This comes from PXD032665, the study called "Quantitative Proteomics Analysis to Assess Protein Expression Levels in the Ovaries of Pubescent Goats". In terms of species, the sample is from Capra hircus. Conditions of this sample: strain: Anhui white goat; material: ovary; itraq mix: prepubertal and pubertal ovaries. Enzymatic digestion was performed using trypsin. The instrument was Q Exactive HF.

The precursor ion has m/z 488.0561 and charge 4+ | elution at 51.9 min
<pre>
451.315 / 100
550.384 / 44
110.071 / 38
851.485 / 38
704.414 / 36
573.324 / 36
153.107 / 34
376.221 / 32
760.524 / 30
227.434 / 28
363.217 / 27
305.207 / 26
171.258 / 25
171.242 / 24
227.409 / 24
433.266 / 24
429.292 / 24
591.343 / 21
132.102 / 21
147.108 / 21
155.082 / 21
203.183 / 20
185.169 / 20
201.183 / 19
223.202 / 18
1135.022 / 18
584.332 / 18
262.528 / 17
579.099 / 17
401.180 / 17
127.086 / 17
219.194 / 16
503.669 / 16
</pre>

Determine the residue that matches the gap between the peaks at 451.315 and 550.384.
Observed 99.069, residue mass 99.068, matched to valine (V).

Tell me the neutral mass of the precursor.
Applying (m/z − 1.00728) × 4 yields 1948.195 Da.

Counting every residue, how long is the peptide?
Residue count: 13.

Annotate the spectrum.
[(451.315, "y1"), (550.384, "y2"), (760.524, "y4"), (429.292, "y5(2+)"), (433.266, "b1"), (591.343, "b3"), (704.414, "b4"), (851.485, "b5"), (573.324, "b3-18")]

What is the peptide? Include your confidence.
* (+304.21)-QGTIFLAGPPLVK(+304.21): very strong, 99%

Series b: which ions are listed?
b1, b3, b4 and b5.

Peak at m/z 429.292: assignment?
The peak at m/z 429.292 comes from y5(2+), that is, the last 5 residues (PPLVK), charge 2+.

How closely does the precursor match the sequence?
Taking 488.0565 as the calculated m/z, the error equals -0.9 ppm.

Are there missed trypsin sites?
No.